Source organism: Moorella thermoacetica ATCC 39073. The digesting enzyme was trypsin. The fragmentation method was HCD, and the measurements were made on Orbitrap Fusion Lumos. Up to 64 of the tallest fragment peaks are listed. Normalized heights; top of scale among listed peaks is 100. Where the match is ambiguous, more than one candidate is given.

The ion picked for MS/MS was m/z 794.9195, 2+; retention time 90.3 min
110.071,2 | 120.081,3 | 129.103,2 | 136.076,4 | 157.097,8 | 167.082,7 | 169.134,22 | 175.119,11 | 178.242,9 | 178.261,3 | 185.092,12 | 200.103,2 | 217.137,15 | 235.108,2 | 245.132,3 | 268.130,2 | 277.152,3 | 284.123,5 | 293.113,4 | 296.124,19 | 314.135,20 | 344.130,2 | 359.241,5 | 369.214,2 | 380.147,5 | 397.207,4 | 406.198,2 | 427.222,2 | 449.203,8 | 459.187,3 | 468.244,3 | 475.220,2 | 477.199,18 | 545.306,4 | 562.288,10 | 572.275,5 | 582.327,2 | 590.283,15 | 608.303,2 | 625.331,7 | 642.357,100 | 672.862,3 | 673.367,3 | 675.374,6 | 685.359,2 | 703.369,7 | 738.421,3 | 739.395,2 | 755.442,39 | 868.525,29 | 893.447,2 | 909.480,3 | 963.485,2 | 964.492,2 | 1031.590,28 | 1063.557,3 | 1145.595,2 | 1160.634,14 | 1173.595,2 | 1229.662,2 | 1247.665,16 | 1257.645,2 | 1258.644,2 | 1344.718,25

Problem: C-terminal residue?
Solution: Arginine, i.e. R.

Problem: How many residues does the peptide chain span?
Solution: 14 residues in total.

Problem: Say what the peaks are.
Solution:
175.119: y1 +R
359.241: y3 +LA
545.306: y5 +GE
642.357: y6 +P
755.442: y7 +L
868.525: y8 +L
1031.590: y9 +Y
1160.634: y10 +E
1247.665: y11 +S
1344.718: y12 +P
672.862: y12²⁺
245.132: b2 +LM
625.331: y6-NH3
738.421: y7-NH3
1229.662: y11-H2O
217.137: a2
157.097: int. PS-CO
167.082: int. PS-H2O
185.092: int. PS
284.123: int. PGE
293.113: int. EY
296.124: int. PSE-H2O
314.135: int. PSE
380.147: int. SEY
397.207: int. LPGE
406.198: int. EYL
468.244: int. PGELA
477.199: int. PSEY
590.283: int. PSEYL
703.369: int. PSEYLL
136.076: imm Y
673.367: y12²⁺+i

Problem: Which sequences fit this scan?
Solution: LMPSEYLLPGELAR
How sure: 0.90
Could also be: none

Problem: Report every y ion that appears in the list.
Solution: y1, y3, y5, y6, y7, y8, y9, y10, y11 and y12.

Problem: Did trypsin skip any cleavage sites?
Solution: There are none.

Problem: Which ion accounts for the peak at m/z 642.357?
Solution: m/z 642.357 = y6; the last 6 residues (PGELAR), charge 1+.

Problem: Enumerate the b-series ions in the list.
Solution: b2.